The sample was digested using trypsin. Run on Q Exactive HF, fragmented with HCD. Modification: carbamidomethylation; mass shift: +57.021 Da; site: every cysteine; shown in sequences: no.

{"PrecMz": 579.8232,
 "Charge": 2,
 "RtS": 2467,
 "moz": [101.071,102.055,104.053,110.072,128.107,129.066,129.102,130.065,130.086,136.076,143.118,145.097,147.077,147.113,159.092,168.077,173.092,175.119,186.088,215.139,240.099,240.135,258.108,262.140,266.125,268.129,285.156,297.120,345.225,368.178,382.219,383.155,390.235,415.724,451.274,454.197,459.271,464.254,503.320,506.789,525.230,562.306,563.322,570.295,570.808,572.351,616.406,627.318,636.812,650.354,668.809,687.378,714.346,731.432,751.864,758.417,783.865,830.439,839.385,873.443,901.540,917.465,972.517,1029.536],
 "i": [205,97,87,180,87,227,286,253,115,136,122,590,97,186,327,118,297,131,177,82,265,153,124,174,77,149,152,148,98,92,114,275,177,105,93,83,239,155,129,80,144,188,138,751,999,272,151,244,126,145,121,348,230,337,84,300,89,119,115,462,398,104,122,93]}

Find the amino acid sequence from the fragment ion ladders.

The precursor ion at m/z 579.8232 carries charge 2+, so its neutral mass is 1157.632 Da.

y series (read from the C-terminus; start 19.018, water plus a proton):
y1 147.113: +128.095 = K
y2 262.140: +115.027 = D
y3 390.235: +128.095 = K
y4 503.320: +113.085 = L/I
y5 616.406: +113.086 = L/I
y6 731.432: +115.026 = D
y8 901.540: +170.108 = tentatively A + V, or G + L/I, order unknown
What remains between the final y ion and the whole peptide (MH+)? 257.10 = tentatively A + W, or C(+57.02) + P, or E + Q, order unknown

Together the steps give [257.10][170.108]DLLKDK, with each open stretch written as its mass. Mass does not tell L from I, so L stands for either.

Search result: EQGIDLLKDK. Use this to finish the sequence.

257.10: EQ, 257.101 by calculation
170.108: GI, 170.106 by calculation
Its calculated mass is 1157.629 Da, and the precursor gives 1157.632.

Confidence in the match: 99%
Fragment assignments:
101.071  imm Q
102.055  a(1)
129.102  y(1)-H2O
130.086  y(1)-NH3
147.113  y(1)
240.099  b(2)-H2O
258.108  b(2)
262.140  y(2)
297.120  b(3)-H2O
390.235  y(3)
451.274  y(8)(2+)
503.320  y(4)
506.789  y(9)-NH3(2+)
525.230  b(5)-H2O
570.808  precursor-H2O(2+)
616.406  y(5)
731.432  y(6)
901.540  y(8)
Likely interfering peptide: QGVDADINGLR, 2+, precursor 579.30. Ions: y(1) 175.119, b(2) 186.088, b(3) 285.156, y(3) 345.225, y(4) 459.271, y(5) 572.351, y(6) 687.378, y(7) 758.417, y(8) 873.443, y(9) 972.517, y(10) 1029.536